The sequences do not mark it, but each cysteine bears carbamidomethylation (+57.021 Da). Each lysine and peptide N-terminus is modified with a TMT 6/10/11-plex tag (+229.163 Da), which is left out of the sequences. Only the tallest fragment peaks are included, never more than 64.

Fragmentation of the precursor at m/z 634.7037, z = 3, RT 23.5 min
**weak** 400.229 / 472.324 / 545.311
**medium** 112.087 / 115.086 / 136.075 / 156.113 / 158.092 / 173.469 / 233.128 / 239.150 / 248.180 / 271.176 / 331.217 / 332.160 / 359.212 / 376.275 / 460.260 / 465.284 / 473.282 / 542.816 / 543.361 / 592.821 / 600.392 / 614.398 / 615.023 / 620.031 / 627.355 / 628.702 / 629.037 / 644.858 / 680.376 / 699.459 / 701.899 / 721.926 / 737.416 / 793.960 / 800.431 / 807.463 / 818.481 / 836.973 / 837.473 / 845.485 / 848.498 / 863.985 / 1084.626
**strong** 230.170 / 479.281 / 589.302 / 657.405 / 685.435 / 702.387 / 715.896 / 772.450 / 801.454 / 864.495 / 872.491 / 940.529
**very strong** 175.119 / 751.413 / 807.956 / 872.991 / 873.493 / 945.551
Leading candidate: ETELVRPYAAAAILR
Confidence: 0.99
Other candidates: n/a
Mods: only the fixed ones
Molecular formula: C83[13C]4H145N22[15N]O24
Precursor error: -2.3 ppm
Share of listed intensity explained: 69%
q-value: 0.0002
From protein: phenylalanine--tRNA ligase (CTHT_0024970, G0S5P2)
Protein's organism: Chaetomium thermophilum
Measured neutral mass: 1901.089 Da
Residues whose order the peaks leave open: none
Fragment ions:
- b12++, 751.413
- y9, 945.551
- y1, 175.119
- b13++, 807.956
- b4, 702.387
- b6++, 479.281
- b11++, 715.896
- b3, 589.302
- y12++, 657.405
- y7, 685.435
- y14++, 772.450
- intact tag, 230.170
- b14++, 864.495
- b5, 801.454
- b6-NH3, 940.529
- y6, 614.398
- y2-NH3, 271.176
- b10++, 680.376
- b1, 359.212
- y8, 848.498
- imm. R-NH3, 112.087
- p-H2O+++ isotope, 629.037
- y1-NH3, 158.092
- y10-NH3, 1084.626
- y10-NH3++, 542.816
- y5, 543.361
- imm. Y, 136.075
- p-H2O+++, 628.702
- a1, 331.217
- b9++, 644.858
- y9++, 473.282
- b2, 460.260
- internal PYA, 332.160
- y13++, 721.926
- y4, 472.324

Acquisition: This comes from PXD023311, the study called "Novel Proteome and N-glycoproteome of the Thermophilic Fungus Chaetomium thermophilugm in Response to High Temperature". The specimen is from Thermochaetoides thermophila. The sample: strain: CGMCC 3.17990; material: mycelium; medium: CCM medium; time: 3 days growth; temperature: 30, 50 and 55 °C mixed in one TMT set; fraction: 14. Protein digestion was performed with trypsin. Instrument: Q Exactive Plus, HCD.